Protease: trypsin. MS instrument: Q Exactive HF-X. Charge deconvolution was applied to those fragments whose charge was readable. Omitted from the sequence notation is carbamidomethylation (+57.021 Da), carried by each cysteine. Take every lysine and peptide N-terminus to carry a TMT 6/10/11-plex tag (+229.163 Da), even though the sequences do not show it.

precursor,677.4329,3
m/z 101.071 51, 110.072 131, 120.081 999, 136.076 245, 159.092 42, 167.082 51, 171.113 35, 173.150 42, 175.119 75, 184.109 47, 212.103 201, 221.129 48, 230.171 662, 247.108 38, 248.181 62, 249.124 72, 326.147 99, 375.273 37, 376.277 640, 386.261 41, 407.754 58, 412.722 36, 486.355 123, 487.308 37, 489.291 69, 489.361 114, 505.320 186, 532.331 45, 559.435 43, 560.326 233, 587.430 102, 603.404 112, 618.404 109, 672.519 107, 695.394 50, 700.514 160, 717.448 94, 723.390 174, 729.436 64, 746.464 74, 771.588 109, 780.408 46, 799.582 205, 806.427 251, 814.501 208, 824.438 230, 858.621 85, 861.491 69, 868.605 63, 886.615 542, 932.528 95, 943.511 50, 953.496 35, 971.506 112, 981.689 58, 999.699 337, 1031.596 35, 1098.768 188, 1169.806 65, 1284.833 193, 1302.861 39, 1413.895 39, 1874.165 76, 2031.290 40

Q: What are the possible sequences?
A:
* KLVSIVADQLEK	0.99

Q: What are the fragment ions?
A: 230.171: cleaved tag, 376.277: y1, 886.615: b4, 999.699: b5, 799.582: b3, 1284.833: b8, 1098.768: b6, 505.320: y2, 700.514: b2, 771.588: a3, 618.404: y3, 672.519: a2, 587.430: b1, 932.528: y6, 858.621: a4, 746.464: y4, 861.491: y5, 1169.806: b7, 729.436: y4-NH3, 868.605: b4-H2O, 981.689: b5-H2O, 101.071: immonium Q, 559.435: a1, 487.308: y2-H2O, 1031.596: y7

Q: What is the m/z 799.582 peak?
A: At m/z 799.582: b3, corresponding to the first 3 residues (KLV), charge 1+.

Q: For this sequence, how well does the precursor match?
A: Theory gives m/z 677.4325; the error is then +0.6 ppm.

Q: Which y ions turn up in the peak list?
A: y1, y2, y3, y4, y5, y6 and y7.